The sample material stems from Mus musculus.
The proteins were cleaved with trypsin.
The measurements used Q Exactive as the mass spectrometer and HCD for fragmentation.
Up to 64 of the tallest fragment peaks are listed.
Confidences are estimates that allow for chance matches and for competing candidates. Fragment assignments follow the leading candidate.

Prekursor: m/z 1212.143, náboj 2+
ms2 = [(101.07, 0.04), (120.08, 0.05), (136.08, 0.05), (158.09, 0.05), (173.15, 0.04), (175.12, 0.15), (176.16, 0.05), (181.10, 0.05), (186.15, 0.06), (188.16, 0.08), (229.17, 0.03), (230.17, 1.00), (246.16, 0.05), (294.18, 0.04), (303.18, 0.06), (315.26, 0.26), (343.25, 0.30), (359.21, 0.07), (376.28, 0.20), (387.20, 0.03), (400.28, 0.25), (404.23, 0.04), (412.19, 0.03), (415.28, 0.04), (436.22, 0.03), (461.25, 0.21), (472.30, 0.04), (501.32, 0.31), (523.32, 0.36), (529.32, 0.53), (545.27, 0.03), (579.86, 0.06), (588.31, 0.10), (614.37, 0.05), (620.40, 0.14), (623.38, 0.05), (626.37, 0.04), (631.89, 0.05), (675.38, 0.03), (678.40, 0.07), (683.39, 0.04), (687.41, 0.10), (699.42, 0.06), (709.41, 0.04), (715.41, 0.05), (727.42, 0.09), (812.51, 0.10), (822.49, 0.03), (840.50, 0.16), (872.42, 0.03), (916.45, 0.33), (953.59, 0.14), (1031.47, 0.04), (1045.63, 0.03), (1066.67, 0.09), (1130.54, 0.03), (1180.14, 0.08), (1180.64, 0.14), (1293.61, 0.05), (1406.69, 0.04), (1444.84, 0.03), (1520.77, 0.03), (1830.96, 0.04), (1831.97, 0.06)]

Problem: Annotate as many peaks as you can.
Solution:
175.12  y1
303.18  y2
404.23  y3
343.25  b1
400.28  b2
529.32  b3
626.37  b4
727.42  b5
840.50  b6
953.59  b7
1066.67  b8
158.09  y1-NH3
387.20  y3-NH3
588.31  y5-CH4SO
916.45  y9-CH4SO
1031.47  y10-CH4SO
1130.54  y11-CH4SO
1293.61  y12-CH4SO
1406.69  y13-CH4SO
1830.96  y17-CH4SO
709.41  b5-H2O
822.49  b6-H2O
315.26  a1
501.32  a3
699.42  a5
812.51  a6
1180.14  prec-CH4SO(2+)
101.07  imm. Q
136.08  imm. Y
230.17  whole tag
1180.64  prec-CH4SO(2+) isotope
1831.97  y17-CH4SO isotope

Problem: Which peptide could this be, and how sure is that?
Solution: [TMT6plex]-IGQ[Deamidated]PTLLLYVDAGAETM[Oxidation]TQR
Conf.: 0.99

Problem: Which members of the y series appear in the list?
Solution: y1, y2 and y3.